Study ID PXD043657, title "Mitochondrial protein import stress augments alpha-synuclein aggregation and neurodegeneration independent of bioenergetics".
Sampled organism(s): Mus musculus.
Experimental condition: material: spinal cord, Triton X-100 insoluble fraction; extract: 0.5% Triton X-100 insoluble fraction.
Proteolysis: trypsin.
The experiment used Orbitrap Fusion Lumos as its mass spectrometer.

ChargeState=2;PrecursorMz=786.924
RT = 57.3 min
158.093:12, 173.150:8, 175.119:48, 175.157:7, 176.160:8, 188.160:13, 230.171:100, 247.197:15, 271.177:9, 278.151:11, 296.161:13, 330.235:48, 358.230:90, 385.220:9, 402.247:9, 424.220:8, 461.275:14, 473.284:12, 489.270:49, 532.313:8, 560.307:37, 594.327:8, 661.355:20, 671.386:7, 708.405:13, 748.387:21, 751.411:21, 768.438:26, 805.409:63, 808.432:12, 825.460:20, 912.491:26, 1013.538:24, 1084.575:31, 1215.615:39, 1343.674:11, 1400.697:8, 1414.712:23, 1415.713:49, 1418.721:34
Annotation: 158.093 [y1-NH3], 175.119 [y1], 230.171 [tag ion], 271.177 [y2-NH3], 278.151 [internal-PPT-H2O], 296.161 [internal-PPT], 330.235 [a1], 358.230 [b1], 385.220 [y4-NH3], 402.247 [y4], 424.220 [internal-PPTAG], 461.275 [a2], 473.284 [y5], 489.270 [b2], 532.313 [a3], 560.307 [b3], 661.355 [b4], 671.386 [y7], 748.387 [b5], 751.411 [y8-NH3], 768.438 [y8], 805.409 [b6], 808.432 [y9-NH3], 825.460 [y9], 912.491 [y10], 1013.538 [y11], 1084.575 [y12], 1215.615 [y13]
Candidates, best first: {"[+229.1629]-QMATSGPPTAGGLR": 0.99}
Modified residues: a TMT 6/10/11-plex tag on the N-terminus | Molecular formula: C63[13C]4H114N19[15N]O21S | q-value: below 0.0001 | Measured neutral mass: 1571.833 Da | Residues the ladder does not order: P8-T9, G11-L13